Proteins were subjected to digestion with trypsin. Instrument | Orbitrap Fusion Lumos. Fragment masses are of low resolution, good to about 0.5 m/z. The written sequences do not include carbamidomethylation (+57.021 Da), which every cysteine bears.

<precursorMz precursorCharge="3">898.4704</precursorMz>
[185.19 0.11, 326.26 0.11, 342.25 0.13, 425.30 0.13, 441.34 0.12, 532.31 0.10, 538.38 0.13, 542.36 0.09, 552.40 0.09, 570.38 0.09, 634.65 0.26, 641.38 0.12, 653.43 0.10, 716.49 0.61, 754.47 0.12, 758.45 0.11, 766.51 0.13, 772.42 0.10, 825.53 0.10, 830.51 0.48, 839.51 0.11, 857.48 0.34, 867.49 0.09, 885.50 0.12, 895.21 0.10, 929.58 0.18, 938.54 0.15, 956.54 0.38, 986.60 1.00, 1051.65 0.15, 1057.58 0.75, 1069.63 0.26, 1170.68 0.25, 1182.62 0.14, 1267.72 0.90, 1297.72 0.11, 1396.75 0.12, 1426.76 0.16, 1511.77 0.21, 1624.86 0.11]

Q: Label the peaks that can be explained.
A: y6 716.49; y7 830.51; y8 929.58; y9 986.60; y10 1057.58; y11 1170.68; y12 1267.72; y12(2+) 634.65; y13 1396.75; y14 1511.77; y15 1624.86; b2 185.19; b5 532.31; b7 758.45; b8 857.48; b9 956.54; b10 1069.63; b11 1182.62; b12 1297.72; b13 1426.76; b8-H2O 839.51; b9-H2O 938.54; b10-H2O 1051.65

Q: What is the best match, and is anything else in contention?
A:
1) ALMTDPEVVLLDEPLAGVNPTLEEK (99%)

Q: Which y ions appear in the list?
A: y6, y7, y8, y9, y10, y11, y12, y13, y14 and y15.

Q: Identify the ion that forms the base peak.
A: The signal at m/z 986.60 is annotated y9: the last 9 residues (GVNPTLEEK), charge 1+.